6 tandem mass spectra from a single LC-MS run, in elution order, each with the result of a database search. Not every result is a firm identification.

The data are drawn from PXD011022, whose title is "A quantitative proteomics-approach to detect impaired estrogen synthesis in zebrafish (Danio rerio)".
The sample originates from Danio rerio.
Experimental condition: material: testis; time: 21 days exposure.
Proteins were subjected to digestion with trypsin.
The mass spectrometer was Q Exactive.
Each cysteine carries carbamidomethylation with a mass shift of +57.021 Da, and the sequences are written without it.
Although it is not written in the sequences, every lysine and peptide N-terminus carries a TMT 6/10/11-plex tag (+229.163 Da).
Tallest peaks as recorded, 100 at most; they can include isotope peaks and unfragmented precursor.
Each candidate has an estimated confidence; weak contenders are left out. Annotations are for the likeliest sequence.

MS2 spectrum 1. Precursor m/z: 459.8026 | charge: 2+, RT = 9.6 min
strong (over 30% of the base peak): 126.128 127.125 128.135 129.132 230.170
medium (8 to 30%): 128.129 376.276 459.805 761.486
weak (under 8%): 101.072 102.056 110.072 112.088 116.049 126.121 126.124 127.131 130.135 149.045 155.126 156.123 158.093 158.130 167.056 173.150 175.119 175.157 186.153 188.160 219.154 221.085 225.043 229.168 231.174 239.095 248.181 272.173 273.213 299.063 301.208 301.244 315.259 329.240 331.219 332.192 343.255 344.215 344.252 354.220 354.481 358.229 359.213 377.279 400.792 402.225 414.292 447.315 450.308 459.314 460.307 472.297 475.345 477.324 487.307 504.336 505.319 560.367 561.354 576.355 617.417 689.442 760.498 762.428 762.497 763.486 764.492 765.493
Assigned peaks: none made
Top hit: no peptide assigned
Neutral mass: 917.591 Da

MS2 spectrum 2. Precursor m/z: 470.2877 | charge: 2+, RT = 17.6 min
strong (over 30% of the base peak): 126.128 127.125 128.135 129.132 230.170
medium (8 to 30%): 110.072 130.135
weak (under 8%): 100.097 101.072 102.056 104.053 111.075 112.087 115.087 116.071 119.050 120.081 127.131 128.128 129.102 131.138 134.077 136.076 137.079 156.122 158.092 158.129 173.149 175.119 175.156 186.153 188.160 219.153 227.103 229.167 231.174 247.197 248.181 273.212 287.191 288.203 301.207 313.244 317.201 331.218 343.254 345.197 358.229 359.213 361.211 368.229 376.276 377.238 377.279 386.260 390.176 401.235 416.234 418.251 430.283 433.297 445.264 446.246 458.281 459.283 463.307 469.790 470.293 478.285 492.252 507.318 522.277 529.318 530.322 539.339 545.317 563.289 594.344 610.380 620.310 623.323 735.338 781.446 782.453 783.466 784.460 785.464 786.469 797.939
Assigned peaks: none made
Top hit: no reliable match
Neutral mass: 938.561 Da

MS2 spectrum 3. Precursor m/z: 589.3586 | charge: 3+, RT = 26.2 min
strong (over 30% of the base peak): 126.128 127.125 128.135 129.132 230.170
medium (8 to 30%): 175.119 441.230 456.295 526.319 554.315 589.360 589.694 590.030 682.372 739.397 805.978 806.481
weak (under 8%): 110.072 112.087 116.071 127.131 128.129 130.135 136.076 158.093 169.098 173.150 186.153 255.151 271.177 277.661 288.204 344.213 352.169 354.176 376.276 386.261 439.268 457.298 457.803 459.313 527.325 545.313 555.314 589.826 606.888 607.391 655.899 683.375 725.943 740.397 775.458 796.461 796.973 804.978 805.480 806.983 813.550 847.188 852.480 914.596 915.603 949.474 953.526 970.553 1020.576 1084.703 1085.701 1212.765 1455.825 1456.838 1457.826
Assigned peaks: none made
Top hit: unidentified
Neutral mass: 1765.054 Da

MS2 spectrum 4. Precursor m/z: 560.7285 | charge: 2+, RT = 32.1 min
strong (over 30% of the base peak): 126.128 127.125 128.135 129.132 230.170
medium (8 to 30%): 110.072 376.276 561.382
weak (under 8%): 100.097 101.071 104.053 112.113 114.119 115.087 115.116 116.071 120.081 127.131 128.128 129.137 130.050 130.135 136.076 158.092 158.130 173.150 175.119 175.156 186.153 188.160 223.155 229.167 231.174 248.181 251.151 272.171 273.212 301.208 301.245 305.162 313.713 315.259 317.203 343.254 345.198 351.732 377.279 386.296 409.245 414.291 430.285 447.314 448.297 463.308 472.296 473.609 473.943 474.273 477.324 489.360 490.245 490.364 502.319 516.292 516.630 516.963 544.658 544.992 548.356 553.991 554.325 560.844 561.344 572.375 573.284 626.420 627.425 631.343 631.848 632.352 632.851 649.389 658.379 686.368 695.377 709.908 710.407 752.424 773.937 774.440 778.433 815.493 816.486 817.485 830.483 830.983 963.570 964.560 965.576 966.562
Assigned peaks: none made
Top hit: no confident match
Neutral mass: 1119.442 Da

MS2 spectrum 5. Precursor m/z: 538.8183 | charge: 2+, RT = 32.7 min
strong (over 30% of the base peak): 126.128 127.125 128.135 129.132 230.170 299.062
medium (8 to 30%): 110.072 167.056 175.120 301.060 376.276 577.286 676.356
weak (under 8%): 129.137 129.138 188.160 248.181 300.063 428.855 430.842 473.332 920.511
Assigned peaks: none made
Top hit: no reliable match
Neutral mass: 1075.622 Da

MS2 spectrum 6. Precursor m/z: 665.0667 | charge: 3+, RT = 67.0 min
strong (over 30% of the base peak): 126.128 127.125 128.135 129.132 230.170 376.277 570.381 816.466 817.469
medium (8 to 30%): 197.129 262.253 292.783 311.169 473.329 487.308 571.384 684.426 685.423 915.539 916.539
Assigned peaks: none made
Top hit: unidentified
Neutral mass: 1992.178 Da
Some peaks fit a peptide that may have been co-isolated: GSLLTDVVPPVNPPK, 3+, precursor 664.40. Ions: 376.277 [y1] | 473.329 [y2] | 487.308 [b3] | 570.381 [y3] | 684.426 [y4] | 816.466 [b6] | 915.539 [b7]